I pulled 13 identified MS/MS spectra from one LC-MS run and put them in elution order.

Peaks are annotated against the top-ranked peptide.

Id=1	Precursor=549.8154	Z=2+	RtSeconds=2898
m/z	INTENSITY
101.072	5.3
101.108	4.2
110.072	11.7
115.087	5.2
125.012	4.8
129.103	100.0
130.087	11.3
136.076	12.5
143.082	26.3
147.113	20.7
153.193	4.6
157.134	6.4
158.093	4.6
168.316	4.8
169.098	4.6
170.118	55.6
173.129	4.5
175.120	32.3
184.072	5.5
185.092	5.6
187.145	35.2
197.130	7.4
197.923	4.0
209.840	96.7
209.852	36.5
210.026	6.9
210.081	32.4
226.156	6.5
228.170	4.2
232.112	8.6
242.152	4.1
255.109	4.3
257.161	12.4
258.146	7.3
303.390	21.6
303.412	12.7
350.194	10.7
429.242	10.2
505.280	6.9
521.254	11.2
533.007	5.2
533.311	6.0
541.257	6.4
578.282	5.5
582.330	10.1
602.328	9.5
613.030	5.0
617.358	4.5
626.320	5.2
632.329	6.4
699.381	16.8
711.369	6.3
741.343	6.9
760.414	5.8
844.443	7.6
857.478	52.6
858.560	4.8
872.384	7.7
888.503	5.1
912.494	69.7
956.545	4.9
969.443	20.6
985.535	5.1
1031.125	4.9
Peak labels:
101.072 → immonium Q
101.108 → immonium K
115.087 → a2
129.103 → y1-18
130.087 → y1-17
143.082 → b2
147.113 → y1
242.152 → b3
258.146 → y2-18
429.242 → y7(2+)
582.330 → b6
632.329 → y5
857.478 → y7
956.545 → y8
Suggested sequence: AAVPKDQIEK
Confidence: almost certain
Precursor neutral mass: 1097.616 Da

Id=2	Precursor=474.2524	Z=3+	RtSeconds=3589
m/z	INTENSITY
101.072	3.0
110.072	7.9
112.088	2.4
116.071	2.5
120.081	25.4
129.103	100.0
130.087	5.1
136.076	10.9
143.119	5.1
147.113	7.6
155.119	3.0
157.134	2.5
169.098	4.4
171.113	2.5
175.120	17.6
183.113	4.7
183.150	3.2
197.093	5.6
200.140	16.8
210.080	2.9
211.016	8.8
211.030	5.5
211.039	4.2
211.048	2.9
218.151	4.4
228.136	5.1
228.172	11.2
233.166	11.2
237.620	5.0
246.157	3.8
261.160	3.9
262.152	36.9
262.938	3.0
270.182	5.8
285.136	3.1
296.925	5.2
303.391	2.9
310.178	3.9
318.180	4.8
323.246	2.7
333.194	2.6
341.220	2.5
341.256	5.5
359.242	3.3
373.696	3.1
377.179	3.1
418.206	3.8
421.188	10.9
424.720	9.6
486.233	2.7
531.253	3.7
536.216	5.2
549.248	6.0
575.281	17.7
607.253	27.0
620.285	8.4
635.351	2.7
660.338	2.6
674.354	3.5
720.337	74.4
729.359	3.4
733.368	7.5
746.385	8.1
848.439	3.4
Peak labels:
101.072 → immonium Q
112.088 → immonium R-17
120.081 → immonium F
175.120 → y1
233.166 → a2
237.620 → y4(2+)
261.160 → b2
262.152 → y2
373.696 → b6(2+)
377.179 → y3
486.233 → internal KDNQ
575.281 → y5
674.354 → y6
729.359 → b6-17
746.385 → b6
Suggested sequence: FLKDNQVTPDSR as its M+1 isotope
Confidence: highly likely
Precursor neutral mass: 1419.735 Da (M+1 peak)

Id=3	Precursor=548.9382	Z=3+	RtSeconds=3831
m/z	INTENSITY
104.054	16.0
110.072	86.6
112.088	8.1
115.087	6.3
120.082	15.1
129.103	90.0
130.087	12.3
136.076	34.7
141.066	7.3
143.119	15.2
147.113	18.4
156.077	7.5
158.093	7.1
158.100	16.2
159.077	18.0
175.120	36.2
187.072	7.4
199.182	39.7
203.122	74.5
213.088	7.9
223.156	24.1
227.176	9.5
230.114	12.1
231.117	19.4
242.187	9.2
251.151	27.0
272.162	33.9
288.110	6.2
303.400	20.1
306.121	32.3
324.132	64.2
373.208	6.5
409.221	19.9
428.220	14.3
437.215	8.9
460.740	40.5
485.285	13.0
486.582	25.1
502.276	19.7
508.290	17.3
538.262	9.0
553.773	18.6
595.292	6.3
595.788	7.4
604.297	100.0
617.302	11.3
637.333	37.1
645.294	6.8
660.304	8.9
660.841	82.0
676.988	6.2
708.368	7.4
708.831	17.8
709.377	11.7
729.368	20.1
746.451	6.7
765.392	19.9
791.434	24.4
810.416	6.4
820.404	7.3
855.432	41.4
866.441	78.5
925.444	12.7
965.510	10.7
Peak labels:
110.072 → immonium H
112.088 → immonium R-17
120.082 → immonium F
158.093 → y1-17
159.077 → a2
175.120 → y1
187.072 → b2
272.162 → internal LTG
306.121 → b3-18
324.132 → b3
409.221 → a4
437.215 → b4
460.740 → y7(2+)
486.582 → y12(3+)
502.276 → y4
538.262 → b5
553.773 → y9(2+)
595.292 → b6
595.788 → y10-17(2+)
604.297 → y10(2+)
617.302 → y5
660.841 → y11(2+)
729.368 → y12(2+)
Suggested sequence: GEHLTGEFRDNVNR as its M+1 isotope
Confidence: almost certain
From protein: GH16740p (GstT4, Q8MRM0); Precursor neutral mass: 1643.793 Da (M+1 peak)

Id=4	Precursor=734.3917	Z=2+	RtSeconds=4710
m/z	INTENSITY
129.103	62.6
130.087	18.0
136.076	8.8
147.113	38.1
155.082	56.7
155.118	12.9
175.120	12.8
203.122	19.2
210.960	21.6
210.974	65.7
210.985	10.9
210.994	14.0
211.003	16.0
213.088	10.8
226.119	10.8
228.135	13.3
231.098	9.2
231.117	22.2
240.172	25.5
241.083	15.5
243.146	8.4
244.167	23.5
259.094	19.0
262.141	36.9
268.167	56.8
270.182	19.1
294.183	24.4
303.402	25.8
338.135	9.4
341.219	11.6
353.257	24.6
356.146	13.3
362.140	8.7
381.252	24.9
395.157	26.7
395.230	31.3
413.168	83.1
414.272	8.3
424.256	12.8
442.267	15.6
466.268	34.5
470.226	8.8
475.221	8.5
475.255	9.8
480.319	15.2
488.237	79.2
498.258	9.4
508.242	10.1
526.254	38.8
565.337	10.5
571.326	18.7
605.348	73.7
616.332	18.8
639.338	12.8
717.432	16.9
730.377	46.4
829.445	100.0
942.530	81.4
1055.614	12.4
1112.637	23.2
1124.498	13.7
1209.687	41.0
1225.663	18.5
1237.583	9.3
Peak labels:
129.103 → y1-18
130.087 → y1-17
147.113 → y1
155.082 → internal PG
231.098 → a2
241.083 → b2-18
243.146 → internal NK
259.094 → b2
262.141 → y2
268.167 → internal PGL
338.135 → b3-18
356.146 → b3
381.252 → internal PGLI
395.157 → b4-18
413.168 → b4
470.226 → y4-18
480.319 → internal PGLIV
488.237 → y4
498.258 → a5
508.242 → b5-18
526.254 → b5
605.348 → y11(2+)
616.332 → y5
639.338 → b6
730.377 → y6
829.445 → y7
942.530 → y8
1055.614 → y9
1112.637 → y10
1209.687 → y11
Suggested sequence: [+27.9949]-ETPGLIVNKPEDK
Confidence: highly likely
Precursor neutral mass: 1466.769 Da

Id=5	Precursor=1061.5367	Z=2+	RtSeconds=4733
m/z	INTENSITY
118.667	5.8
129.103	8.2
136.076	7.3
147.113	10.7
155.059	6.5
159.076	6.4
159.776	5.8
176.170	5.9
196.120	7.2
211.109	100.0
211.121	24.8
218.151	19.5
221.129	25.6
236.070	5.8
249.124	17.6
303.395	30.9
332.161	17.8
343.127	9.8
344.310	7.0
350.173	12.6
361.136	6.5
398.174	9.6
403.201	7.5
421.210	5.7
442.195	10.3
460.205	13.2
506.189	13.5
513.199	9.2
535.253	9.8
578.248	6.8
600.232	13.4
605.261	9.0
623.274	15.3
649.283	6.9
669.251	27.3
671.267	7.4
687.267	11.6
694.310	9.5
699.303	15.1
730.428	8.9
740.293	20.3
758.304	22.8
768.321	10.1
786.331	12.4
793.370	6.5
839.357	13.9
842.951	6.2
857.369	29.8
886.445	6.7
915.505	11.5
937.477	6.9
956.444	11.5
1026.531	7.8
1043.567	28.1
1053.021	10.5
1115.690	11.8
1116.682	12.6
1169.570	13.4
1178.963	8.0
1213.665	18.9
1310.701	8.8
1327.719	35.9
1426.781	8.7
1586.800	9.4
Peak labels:
129.103 → y1-18
147.113 → y1
218.151 → y2
221.129 → a2
249.124 → b2
332.161 → b3-18
350.173 → b3
403.201 → b4-18
421.210 → b4
535.253 → b5
730.428 → y6
886.445 → y16(2+)
915.505 → y8
1026.531 → y9-17
1043.567 → y9
1213.665 → y11
1327.719 → y12
1426.781 → y13
1586.800 → y14
Suggested sequence: TFTANC[+57.0215]VNGIQANRENIAK as its M+1 isotope
Confidence: almost certain
From protein: fumarate hydratase (Fum1, Q8SXM1); Precursor neutral mass: 2121.059 Da (M+1 peak)

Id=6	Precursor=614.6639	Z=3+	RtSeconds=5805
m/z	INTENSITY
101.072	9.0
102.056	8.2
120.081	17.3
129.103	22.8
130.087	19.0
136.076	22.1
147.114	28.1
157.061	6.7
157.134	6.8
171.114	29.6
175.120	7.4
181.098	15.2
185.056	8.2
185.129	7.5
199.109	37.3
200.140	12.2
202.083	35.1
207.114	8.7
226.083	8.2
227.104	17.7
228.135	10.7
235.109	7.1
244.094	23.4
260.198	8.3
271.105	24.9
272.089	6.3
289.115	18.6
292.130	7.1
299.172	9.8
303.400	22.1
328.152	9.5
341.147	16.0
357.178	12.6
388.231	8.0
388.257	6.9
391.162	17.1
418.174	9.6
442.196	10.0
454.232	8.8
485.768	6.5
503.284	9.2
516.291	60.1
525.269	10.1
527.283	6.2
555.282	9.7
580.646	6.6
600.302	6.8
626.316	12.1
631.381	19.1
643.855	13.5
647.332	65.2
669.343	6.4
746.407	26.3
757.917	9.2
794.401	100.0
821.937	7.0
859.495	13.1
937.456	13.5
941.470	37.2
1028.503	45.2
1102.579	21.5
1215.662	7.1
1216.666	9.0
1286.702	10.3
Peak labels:
101.072 → immonium Q
102.056 → immonium E
129.103 → y1-18
130.087 → y1-17
147.114 → y1
171.114 → a2
181.098 → b2-18
199.109 → b2
260.198 → y2
299.172 → internal NIA
328.152 → b3
341.147 → internal PEN
357.178 → internal ENI
388.257 → y3
442.196 → b4
454.232 → internal PENI
485.768 → y8-17(2+)
503.284 → y4
525.269 → internal PENIA
527.283 → a5
555.282 → b5
580.646 → y15(3+)
626.316 → b6
631.381 → y5
643.855 → y11(2+)
746.407 → y6
821.937 → y14(2+)
859.495 → y7
1102.579 → y9
1215.662 → y10
1216.666 → y10+i
1286.702 → y11
Suggested sequence: TPENIAIDQLDKDQIK as its M+1 isotope
Confidence: almost certain
From protein: Mitochondrial import inner membrane translocase subunit Tim9 (Tim9a, Q9VYD7); Precursor neutral mass: 1840.970 Da (M+1 peak)

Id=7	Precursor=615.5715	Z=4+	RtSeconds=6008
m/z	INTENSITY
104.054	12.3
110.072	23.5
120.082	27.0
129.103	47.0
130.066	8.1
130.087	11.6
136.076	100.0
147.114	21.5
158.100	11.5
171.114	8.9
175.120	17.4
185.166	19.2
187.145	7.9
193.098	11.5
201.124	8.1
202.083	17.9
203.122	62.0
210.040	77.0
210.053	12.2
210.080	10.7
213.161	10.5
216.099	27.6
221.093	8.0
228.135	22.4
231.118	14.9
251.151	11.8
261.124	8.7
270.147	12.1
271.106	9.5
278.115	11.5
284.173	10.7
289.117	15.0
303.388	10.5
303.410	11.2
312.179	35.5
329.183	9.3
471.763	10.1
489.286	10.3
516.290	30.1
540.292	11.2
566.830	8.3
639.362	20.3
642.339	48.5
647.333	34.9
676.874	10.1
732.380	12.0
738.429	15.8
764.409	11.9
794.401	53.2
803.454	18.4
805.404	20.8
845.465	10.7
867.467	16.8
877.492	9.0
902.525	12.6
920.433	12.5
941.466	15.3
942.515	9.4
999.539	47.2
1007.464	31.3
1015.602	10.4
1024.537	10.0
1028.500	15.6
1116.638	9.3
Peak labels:
110.072 → immonium H
120.082 → immonium F
129.103 → y1-18
130.087 → y1-17
136.076 → immonium Y
147.114 → y1
278.115 → internal GYG
284.173 → y2
566.830 → b11(2+)
639.362 → b12-18(2+)
642.339 → y5
647.333 → b6-18
676.874 → b13(2+)
764.409 → b7
805.404 → y6
877.492 → b8
920.433 → y7
1007.464 → y8
Suggested sequence: KNLDHGVLVVGYGVSDYPNFHK as its M+1 isotope
Confidence: highly likely
Precursor neutral mass: 2458.257 Da (M+1 peak)

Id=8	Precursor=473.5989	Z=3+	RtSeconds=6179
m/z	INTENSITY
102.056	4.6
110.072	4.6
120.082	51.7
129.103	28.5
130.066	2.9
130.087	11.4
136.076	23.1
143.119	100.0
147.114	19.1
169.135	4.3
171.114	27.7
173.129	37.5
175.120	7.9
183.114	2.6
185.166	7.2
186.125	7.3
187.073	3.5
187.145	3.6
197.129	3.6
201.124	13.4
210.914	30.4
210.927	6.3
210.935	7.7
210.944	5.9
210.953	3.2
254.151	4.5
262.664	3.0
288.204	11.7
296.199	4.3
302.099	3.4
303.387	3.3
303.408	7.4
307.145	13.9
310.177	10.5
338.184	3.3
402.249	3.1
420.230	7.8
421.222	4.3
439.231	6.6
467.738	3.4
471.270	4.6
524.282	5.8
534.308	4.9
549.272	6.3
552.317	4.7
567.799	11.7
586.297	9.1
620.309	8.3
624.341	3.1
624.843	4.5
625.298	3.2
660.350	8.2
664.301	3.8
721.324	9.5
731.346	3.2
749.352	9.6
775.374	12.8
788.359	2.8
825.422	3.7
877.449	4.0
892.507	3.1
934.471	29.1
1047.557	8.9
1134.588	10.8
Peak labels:
102.056 → immonium E
120.082 → immonium F
129.103 → y1-18
130.087 → y1-17
136.076 → immonium Y
143.119 → a2
147.114 → y1
171.114 → b2
173.129 → internal IS-28
183.114 → internal IS-18
186.125 → internal GK
201.124 → internal IS
310.177 → y2
439.231 → y6(2+)
467.738 → y7(2+)
524.282 → y8(2+)
567.799 → y9(2+)
620.309 → y4
624.341 → y10(2+)
624.843 → y10(2+)+i
731.346 → y5-18
749.352 → y5
877.449 → y6
934.471 → y7
1047.557 → y8
1134.588 → y9
Suggested sequence: AVISLGKEFYYK as its M+1 isotope
Confidence: almost certain
From protein: Enoyl-CoA hydratase domain-containing protein 3, mitochondrial (Dmel\CG6984, Q7K1C3); Precursor neutral mass: 1417.775 Da (M+1 peak)

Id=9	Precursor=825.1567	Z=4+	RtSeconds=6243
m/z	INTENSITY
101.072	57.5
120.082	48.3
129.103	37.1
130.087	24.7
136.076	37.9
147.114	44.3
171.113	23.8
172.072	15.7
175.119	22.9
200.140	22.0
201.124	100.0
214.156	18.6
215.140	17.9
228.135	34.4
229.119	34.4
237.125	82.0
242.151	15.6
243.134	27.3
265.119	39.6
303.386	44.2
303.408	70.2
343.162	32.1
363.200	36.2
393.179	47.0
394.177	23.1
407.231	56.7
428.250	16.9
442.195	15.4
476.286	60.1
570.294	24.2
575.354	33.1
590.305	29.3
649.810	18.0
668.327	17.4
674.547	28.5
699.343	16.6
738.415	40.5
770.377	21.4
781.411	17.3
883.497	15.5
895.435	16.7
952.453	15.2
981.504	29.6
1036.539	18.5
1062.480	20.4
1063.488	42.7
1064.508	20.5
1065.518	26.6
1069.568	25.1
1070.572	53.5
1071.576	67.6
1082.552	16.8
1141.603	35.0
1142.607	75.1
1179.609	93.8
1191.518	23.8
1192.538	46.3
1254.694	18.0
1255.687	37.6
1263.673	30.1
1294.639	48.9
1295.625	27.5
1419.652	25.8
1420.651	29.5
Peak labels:
120.082 → immonium F
136.076 → immonium Y
175.119 → y1
228.135 → b4-18(2+)
363.200 → y3
393.179 → internal STFG
442.195 → internal PTNE
476.286 → y4
575.354 → y5
590.305 → y10(2+)
649.810 → b12(2+)
668.327 → b19(3+)
699.343 → b13(2+)
738.415 → y6
895.435 → b17(2+)
952.453 → b18(2+)
981.504 → y8
1065.518 → y9-17
1082.552 → y9
1179.609 → y10
1294.639 → y11
1295.625 → y24(2+)
Suggested sequence: KTDKHPASNFGDVSTFGNVDPTNEYVISTR as its M+1 isotope
Confidence: highly likely
From protein: Arginine kinase 1 (Argk1, P48610); Precursor neutral mass: 3296.598 Da (M+1 peak)

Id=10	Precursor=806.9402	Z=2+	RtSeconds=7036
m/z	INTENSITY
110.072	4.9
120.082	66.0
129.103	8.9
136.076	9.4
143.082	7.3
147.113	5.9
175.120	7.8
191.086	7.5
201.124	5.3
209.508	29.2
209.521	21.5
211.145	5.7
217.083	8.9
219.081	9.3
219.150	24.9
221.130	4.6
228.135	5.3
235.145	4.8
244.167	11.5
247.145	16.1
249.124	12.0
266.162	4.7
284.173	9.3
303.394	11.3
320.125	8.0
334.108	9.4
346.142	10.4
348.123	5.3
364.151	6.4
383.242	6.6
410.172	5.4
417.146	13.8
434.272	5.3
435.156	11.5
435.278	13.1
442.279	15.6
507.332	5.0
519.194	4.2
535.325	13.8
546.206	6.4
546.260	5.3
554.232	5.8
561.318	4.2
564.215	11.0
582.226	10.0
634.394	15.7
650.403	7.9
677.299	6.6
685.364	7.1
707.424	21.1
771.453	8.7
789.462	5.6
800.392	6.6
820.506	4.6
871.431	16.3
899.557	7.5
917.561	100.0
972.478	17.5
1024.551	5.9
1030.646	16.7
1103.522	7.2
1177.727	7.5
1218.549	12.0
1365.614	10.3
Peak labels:
110.072 → immonium H
120.082 → immonium F
129.103 → y1-18
147.113 → y1
191.086 → a2
211.145 → internal LP
217.083 → internal DT
219.081 → b2
221.130 → internal TF-28
249.124 → internal TF
266.162 → y2-18
284.173 → y2
334.108 → b3
346.142 → internal DTF-18
348.123 → internal MDT
364.151 → internal DTF
383.242 → y3
417.146 → b4-18
435.156 → b4
535.325 → internal PLGPAV
554.232 → a5
564.215 → b5-18
582.226 → b5
650.403 → y6
677.299 → b6-18
707.424 → y7
820.506 → y8
917.561 → y9
1030.646 → y10
Suggested sequence: SMDTFLPLGPAVVHK as its M+1 isotope
Confidence: almost certain
From protein: GH23390p (Dmel\CG6028, Q95SI7); Precursor neutral mass: 1611.866 Da (M+1 peak)

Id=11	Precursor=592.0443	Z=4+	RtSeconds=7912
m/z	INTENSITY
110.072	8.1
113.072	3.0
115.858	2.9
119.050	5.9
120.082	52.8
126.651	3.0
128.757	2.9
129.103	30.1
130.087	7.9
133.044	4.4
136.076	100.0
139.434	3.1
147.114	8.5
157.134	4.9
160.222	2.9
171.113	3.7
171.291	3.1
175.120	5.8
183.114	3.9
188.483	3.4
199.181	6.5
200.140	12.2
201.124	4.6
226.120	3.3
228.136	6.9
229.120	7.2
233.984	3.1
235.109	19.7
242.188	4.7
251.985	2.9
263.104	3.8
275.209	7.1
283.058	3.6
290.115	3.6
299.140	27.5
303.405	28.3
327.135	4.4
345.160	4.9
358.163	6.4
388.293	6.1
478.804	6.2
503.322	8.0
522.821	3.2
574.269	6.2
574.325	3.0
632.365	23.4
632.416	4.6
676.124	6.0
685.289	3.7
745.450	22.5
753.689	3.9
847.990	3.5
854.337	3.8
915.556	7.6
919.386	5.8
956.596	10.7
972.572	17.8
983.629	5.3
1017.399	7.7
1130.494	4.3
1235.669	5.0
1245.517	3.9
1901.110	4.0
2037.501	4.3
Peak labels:
120.082 → immonium F
129.103 → y1-18
130.087 → y1-17
133.044 → immonium C(cam)
136.076 → immonium Y
147.114 → y1
171.113 → internal GL
201.124 → internal LD-28
228.136 → internal GGL
229.120 → internal LD
235.109 → internal DF-28
242.188 → internal LK
263.104 → internal DF
275.209 → y2
299.140 → a2
327.135 → b2
345.160 → internal C[+57.0215]AL
358.163 → internal IED
388.293 → y3
503.322 → y4
632.365 → y5
685.289 → b5
745.450 → y6
915.556 → y8
972.572 → y9
1017.399 → b8
1130.494 → b9
1245.517 → b10
Suggested sequence: YYDKDTC[+57.0215]ALDFGGLIEDLKK as its M+1 isotope
Confidence: almost certain
Precursor neutral mass: 2364.148 Da (M+1 peak)

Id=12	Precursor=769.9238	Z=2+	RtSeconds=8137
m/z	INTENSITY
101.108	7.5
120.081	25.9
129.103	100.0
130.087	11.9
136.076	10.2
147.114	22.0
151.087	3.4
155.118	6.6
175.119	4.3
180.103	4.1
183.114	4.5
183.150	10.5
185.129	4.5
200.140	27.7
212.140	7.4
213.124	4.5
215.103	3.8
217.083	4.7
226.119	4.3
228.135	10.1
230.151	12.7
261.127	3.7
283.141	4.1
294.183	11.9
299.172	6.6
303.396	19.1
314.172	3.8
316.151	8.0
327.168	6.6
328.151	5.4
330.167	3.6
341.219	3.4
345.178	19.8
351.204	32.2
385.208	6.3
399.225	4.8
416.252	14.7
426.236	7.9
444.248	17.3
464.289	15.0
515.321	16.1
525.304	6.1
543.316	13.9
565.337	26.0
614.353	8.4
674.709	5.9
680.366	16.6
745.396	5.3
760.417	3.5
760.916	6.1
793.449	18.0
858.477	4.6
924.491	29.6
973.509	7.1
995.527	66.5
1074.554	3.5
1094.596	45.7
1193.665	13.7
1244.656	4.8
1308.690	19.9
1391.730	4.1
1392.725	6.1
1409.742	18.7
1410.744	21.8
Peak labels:
101.108 → a1
120.081 → immonium F
129.103 → y1-18
130.087 → y1-17
147.114 → y1
212.140 → b2-18
213.124 → b2-17
215.103 → internal DV
217.083 → internal TD
230.151 → b2
294.183 → y2
314.172 → internal DVV
316.151 → internal TDV
327.168 → b3-18
328.151 → b3-17
330.167 → internal LDT
345.178 → b3
351.204 → y3
385.208 → internal DVVA
416.252 → a4
426.236 → b4-18
444.248 → b4
464.289 → y4
515.321 → a5
525.304 → b5-18
543.316 → b5
565.337 → y5
614.353 → b6
680.366 → y6
745.396 → b7
760.417 → parent-18(2+)
760.916 → parent-17(2+)
793.449 → y7
858.477 → b8
924.491 → y8
973.509 → b9
995.527 → y9
1074.554 → b10
1094.596 → y10
1193.665 → y11
1244.656 → b12
1308.690 → y12
1391.730 → b13
1392.725 → y13-17
1409.742 → y13
1410.744 → y13+i
Suggested sequence: KTDVVAMLDTLGFK as its M+1 isotope
Confidence: almost certain
From protein: Glycine cleavage system P protein (Gldc, Q9VH09); Precursor neutral mass: 1537.833 Da (M+1 peak)

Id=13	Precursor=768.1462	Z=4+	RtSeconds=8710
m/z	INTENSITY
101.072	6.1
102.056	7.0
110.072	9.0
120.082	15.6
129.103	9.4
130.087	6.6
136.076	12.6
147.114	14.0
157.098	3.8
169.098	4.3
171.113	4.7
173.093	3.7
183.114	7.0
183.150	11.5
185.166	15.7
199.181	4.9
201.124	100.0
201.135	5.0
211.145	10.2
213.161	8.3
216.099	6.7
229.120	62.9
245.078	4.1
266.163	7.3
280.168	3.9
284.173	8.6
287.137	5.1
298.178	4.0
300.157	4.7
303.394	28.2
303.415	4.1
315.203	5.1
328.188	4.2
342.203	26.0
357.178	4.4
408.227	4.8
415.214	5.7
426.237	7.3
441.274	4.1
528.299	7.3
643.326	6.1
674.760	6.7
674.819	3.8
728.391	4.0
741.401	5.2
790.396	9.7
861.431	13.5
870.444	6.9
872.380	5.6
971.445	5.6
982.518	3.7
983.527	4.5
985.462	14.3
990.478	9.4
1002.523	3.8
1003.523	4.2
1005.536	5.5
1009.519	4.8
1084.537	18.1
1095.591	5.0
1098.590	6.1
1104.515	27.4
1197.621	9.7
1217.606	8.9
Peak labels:
101.072 → immonium Q
102.056 → immonium E
110.072 → immonium H
120.082 → immonium F
129.103 → y1-18
130.087 → y1-17
147.114 → y1
183.150 → internal LP-28
185.166 → internal LV-28
201.124 → a2
211.145 → internal LP
213.161 → internal LV
216.099 → internal SQ
229.120 → b2
245.078 → internal DE
266.163 → y2-18
280.168 → internal PLS-18
284.173 → y2
298.178 → internal PLS
328.188 → internal LVD
342.203 → b3
357.178 → internal INE
415.214 → y3
426.237 → internal PLSQ
441.274 → b4
528.299 → y4
643.326 → y5
790.396 → y6
861.431 → y7
990.478 → y8
1104.515 → y9
1217.606 → y10
Suggested sequence: DLLVDEFITHELPLSQINEAFDLMHK as its M+2 isotope
Confidence: almost certain
From protein: Alcohol dehydrogenase class-3 (Fdh, P46415); Precursor neutral mass: 3068.556 Da (M+2 peak)

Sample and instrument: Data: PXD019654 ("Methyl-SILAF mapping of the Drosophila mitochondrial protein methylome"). The biological material was derived from Drosophila melanogaster. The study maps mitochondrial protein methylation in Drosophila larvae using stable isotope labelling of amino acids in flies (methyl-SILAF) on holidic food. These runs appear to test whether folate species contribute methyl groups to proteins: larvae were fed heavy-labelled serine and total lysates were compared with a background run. The sample was digested using trypsin. The fragments were produced by HCD.